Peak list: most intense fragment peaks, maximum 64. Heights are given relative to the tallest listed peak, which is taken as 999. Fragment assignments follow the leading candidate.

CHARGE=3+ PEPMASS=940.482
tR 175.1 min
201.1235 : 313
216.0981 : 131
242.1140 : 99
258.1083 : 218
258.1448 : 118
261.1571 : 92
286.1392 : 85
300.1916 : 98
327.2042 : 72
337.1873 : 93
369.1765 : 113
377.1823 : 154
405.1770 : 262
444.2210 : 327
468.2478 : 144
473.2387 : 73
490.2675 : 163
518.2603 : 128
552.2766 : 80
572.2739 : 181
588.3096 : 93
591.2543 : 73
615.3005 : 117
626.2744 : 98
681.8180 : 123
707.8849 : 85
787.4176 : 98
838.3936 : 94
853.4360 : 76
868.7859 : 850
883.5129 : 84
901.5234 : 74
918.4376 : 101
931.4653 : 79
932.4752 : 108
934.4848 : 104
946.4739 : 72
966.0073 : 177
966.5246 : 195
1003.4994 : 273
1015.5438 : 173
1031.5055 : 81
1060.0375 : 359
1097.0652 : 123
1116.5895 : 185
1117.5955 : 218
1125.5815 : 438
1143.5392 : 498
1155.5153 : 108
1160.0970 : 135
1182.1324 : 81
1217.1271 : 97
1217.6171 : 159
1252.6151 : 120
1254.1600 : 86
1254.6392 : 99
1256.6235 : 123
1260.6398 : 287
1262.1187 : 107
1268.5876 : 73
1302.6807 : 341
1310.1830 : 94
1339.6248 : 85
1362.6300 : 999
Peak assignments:
853.4360: y(15)^2
946.4739: y(17)^2 +AD
1003.4994: y(18)^2 +N
1060.0375: y(19)^2 +I
1116.5895: y(20)^2 +I
1160.0970: y(21)^2 +S
1217.1271: y(22)^2 +N
1260.6398: y(23)^2 +S
1310.1830: y(24)^2 +V
201.1235: b(2) +SI
300.1916: b(3) +V
588.3096: b(6) +SNS
934.4848: precursor-H2O^3
Proposed peptides:
1. SIVSNSIINADAEARYLSP[Oxidation]GELDQIK | 30%
Observed mass: 2818.424 Da

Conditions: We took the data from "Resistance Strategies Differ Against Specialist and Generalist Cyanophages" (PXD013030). Sample details: organism: Synechococcus; treatment: cyanophage infection. Digestion was done with trypsin. Acquired on Q Exactive with HCD.